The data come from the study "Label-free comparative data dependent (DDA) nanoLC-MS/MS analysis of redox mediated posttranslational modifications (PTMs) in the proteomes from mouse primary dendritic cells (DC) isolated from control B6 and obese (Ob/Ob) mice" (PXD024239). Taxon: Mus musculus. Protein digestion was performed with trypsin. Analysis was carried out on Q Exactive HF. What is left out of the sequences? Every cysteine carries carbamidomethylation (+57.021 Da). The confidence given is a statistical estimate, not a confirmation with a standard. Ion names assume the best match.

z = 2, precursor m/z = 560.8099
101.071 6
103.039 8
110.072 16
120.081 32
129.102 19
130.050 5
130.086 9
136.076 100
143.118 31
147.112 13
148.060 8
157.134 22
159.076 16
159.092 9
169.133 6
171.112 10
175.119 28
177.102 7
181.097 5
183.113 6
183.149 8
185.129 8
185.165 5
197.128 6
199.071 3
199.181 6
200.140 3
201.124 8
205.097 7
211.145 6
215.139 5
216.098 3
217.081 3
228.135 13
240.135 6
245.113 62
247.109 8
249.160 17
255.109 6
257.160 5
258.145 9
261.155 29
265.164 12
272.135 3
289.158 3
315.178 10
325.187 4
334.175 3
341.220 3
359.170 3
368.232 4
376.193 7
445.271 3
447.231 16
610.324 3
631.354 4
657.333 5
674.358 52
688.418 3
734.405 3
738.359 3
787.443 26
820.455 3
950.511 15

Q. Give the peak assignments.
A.
175.119  y1
289.158  y2
376.193  y3
447.231  y4
674.358  y6
787.443  y7
950.511  y8
171.112  b2
334.175  b3
272.135  y2-NH3
359.170  y3-NH3
657.333  y6-NH3
143.118  a2
341.220  internal LNL
136.076  immonium Y

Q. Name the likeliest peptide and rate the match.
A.
- GIYLNLASNR (99%)

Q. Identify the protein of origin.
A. CD180 antigen (Cd180, Q62192), residues 545 to 554.

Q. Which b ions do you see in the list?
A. b2 and b3.